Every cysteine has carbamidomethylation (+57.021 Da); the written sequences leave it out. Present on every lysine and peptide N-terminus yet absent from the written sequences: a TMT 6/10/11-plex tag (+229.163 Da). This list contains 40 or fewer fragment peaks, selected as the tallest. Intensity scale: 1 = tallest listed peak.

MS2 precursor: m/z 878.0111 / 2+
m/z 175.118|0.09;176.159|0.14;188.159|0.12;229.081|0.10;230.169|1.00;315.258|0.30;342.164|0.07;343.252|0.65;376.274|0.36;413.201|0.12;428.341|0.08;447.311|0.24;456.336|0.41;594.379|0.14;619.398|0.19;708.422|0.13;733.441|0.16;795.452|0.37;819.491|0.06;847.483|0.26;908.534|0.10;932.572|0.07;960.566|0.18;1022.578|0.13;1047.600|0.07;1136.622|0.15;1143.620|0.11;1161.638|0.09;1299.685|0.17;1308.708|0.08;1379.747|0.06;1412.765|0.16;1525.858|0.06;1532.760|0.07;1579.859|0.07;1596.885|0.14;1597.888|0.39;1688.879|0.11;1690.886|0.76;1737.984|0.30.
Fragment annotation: 376.274 (y1); 447.311 (y2); 594.379 (y3); 708.422 (y4); 795.452 (y5); 908.534 (y6); 1022.578 (y7); 1136.622 (y8); 1299.685 (y9); 1412.765 (y10); 343.252 (b1); 456.336 (b2); 619.398 (b3); 733.441 (b4); 847.483 (b5); 960.566 (b6); 1047.600 (b7); 1161.638 (b8); 1308.708 (b9); 1379.747 (b10); 1143.620 (b8-H2O); 315.258 (a1); 428.341 (a2); 819.491 (a5); 932.572 (a6); 230.169 (intact tag)
Putative IDs:
- LLYNNISNFAK, 0.99
Modifications: only the fixed ones
Formula: C76[13C]8H133N17[15N]2O21
Calculated mass: 1754.0133 Da
Explained intensity: 69%
Bond coverage: 10 of 10
Neutral mass: 1754.008 Da

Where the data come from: Sample source (organism): Nematostella vectensis. Digest: trypsin. MS instrument: Q Exactive.